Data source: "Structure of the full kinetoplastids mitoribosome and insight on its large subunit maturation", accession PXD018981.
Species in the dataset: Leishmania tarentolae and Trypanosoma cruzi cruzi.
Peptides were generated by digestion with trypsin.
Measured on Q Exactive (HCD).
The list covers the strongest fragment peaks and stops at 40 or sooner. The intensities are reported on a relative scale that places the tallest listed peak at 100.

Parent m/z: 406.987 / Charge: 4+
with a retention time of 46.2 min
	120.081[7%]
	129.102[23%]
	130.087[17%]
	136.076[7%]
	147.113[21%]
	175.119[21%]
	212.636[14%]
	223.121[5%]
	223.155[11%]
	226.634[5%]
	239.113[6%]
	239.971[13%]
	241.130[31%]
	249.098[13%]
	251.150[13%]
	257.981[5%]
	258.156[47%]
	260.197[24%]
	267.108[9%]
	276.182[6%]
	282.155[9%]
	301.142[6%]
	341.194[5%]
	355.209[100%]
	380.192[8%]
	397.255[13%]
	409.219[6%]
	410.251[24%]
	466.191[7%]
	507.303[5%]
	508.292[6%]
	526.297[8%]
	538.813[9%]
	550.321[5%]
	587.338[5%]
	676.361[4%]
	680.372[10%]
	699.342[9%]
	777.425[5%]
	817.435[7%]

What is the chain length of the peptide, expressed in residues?
The peptide has 14 residues.

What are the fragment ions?
147.113 is y1 +K, 260.197 is y2 +I, 397.255 is y3 +H, 526.297 is y4 +E, 538.813 is y9(2+), 587.338 is y10(2+) +P, 258.156 is b2 +TR, 355.209 is b3 +P, 226.634 is b4(2+) +P, 550.321 is b10(2+), 129.102 is y1-H2O, 130.087 is y1-NH3, 508.292 is y4-H2O, 241.130 is b2-NH3, 223.155 is internal-HI-CO, 239.113 is internal-EH-CO, 249.098 is internal-EH-H2O, 251.150 is internal-HI, 267.108 is internal-EH, 341.194 is internal-PRS, 380.192 is internal-LEH, 680.372 is internal-PRSPLE

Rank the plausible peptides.
#1 TRPPPPRSPLEHIK | 99%

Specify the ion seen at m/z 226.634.
That peak, m/z 226.634, is b4(2+): the first 4 residues (TRPP), charge 2+.

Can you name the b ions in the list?
b2, b3, b4 and b10.

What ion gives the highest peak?
Ion b3 is the peak at m/z 355.209: the first 3 residues (TRP), charge 1+.